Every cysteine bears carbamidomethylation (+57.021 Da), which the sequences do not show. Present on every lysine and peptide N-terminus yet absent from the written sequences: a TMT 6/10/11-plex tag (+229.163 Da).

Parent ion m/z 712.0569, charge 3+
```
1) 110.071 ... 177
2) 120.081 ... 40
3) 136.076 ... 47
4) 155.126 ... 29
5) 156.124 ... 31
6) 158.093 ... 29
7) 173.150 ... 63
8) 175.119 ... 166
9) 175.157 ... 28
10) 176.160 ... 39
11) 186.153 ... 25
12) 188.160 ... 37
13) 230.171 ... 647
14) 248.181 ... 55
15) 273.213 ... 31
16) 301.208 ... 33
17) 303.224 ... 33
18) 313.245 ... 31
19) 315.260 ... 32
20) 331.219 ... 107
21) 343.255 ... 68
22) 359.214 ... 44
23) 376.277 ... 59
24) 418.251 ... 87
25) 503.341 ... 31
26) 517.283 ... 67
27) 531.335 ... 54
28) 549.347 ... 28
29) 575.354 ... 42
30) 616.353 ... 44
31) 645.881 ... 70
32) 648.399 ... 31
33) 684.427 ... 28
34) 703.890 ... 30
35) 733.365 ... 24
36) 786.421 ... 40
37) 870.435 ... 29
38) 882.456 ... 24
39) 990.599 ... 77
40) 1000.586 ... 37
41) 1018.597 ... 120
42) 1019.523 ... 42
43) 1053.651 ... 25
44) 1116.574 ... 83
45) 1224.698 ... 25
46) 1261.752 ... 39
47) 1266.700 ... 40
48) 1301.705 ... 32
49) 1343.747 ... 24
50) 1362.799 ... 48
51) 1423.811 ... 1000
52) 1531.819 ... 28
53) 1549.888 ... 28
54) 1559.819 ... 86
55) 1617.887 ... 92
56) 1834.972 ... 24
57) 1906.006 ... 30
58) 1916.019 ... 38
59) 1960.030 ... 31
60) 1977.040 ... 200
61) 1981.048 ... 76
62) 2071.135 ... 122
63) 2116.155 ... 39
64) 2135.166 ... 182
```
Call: ATDKGSPPMSEITSVR (90%)
Modifications: only the fixed ones; Elemental formula: C85[13C]8H158N22[15N]2O30S; Calculated mass: 2133.1505 Da; Precursor mass error: -0.8 ppm; Bonds covered: 7 of 15; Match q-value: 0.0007; Protein match: Protocadherin Fat 1 (FAT1, Q14517); Species: Homo sapiens; Order not shown by the fragments: T2-D3, K4-S6, P8-M9, S10-E11, I12-V15
Explained peaks: 158.093 -> y1-NH3 | 175.119 -> y1 | 230.171 -> cleaved tag | 273.213 -> a1 | 301.208 -> b1 | 517.283 -> b3 | 575.354 -> y5 | 990.599 -> a6 | 1000.586 -> b6-H2O | 1018.597 -> b6 | 1019.523 -> y9 | 1116.574 -> y10 | 1343.747 -> b9 | 1531.819 -> a11 | 1559.819 -> b11 | 1617.887 -> y13

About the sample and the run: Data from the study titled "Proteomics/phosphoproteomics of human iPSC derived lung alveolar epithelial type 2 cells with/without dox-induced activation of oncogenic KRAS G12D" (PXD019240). Derived from Homo sapiens. Experimental condition: strain: iPSC line with NKX2-1 GFP and SFTPC tdTomato reporters; material: iPSC-derived alveolar epithelial type 2 cells; genotype: doxycycline-inducible KRAS G12D in AAVS1; extract: whole proteome; tmt mix: doxycycline vs vehicle. enzyme=trypsin. These spectra were measured on Q Exactive HF-X. Charge deconvolution was applied to those fragments whose charge was readable.